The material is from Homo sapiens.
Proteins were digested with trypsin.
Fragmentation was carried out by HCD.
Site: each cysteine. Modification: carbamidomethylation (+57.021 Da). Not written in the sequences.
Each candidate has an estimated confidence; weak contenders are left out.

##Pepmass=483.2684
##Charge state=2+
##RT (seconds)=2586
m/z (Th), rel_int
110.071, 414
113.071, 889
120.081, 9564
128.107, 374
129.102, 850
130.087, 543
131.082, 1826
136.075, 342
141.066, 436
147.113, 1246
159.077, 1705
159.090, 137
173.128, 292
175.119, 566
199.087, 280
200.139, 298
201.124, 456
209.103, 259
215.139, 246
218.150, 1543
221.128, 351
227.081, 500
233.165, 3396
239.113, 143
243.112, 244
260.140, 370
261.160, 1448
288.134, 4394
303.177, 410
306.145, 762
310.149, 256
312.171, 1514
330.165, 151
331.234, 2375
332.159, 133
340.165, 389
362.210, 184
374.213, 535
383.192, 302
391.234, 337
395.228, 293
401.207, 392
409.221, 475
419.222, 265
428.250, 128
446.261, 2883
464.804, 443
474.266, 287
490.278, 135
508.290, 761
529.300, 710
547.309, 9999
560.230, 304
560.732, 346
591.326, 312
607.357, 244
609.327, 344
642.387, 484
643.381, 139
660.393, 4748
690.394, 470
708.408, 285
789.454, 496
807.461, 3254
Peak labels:
m/z 147.113: y1 +K
m/z 218.150: y2 +A
m/z 331.234: y3 +L
m/z 446.261: y4 +N[+0.9840]
m/z 547.309: y5 +T
m/z 660.393: y6 +L
m/z 807.461: y7 +F
m/z 159.077: b2 +GT
m/z 306.145: b3 +F
m/z 129.102: y1-H2O
m/z 130.087: y1-NH3
m/z 200.139: y2-H2O
m/z 201.124: y2-NH3
m/z 428.250: y4-H2O
m/z 529.300: y5-H2O
m/z 642.387: y6-H2O
m/z 789.454: y7-H2O
m/z 395.228: y7-H2O²⁺
m/z 141.066: b2-H2O
m/z 288.134: b3-H2O
m/z 131.082: a2
m/z 474.266: prec-H2O²⁺
m/z 215.139: int(LT)
m/z 233.165: int(FL-CO)
m/z 261.160: int(FL)
m/z 330.165: int(LTN[+0.9840])
m/z 362.210: int(TFL)
m/z 120.081: imm(F)
Peptide call: GTFLTN[+0.9840]LAK
Chance of being right: 0.99
Elemental formula: C44H72N10O14; Precursor error: -0.7 ppm; Share of listed intensity explained: 80%; Cleavages seen: 7 of 8; Source protein: Protocadherin beta-7 (PCDHB7, Q9Y5E2); Species: Homo sapiens; Precursor neutral mass: 964.522 Da; Order not shown by the fragments: G1-T2